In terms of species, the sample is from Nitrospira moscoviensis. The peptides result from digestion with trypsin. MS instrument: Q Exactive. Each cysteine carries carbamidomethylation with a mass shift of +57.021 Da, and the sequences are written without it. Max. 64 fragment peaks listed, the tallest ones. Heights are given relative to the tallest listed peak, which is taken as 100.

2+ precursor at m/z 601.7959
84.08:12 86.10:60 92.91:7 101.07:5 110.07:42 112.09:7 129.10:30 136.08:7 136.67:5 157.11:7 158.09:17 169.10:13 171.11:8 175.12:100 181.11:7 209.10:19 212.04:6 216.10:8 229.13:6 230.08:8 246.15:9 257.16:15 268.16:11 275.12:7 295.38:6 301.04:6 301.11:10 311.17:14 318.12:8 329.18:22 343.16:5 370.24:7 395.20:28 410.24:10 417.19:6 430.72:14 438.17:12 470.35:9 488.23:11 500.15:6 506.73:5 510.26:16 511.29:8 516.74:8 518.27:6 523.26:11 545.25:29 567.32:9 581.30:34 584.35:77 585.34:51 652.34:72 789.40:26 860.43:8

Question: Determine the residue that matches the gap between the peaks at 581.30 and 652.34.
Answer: The distance between the peaks is 71.04, which fits the residue mass of alanine (A), 71.04.

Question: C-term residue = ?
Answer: It is arginine (R).

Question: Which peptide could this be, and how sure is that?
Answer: IGGDAHAAYTAR
Match confidence: 99%

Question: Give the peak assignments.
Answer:
y1 175.12
y2 246.15
y4 510.26
y5 581.30
y6 652.34
y7 789.40
y7(2+) 395.20
y8 860.43
y8(2+) 430.72
y9(2+) 488.23
y10(2+) 516.74
y11(2+) 545.25
b2 171.11
b4 343.16
y1-H2O 157.11
y1-NH3 158.09
y2-NH3 229.13
AH-CO internal 181.11
AH internal 209.10
GGD internal 230.08
GGDA internal 301.11
imm. L/I 86.10
imm. H 110.07
imm. R-NH3 112.09
imm. Y 136.08

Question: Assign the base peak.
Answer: m/z 175.12, ion y1, the last residue (R), charge 1+.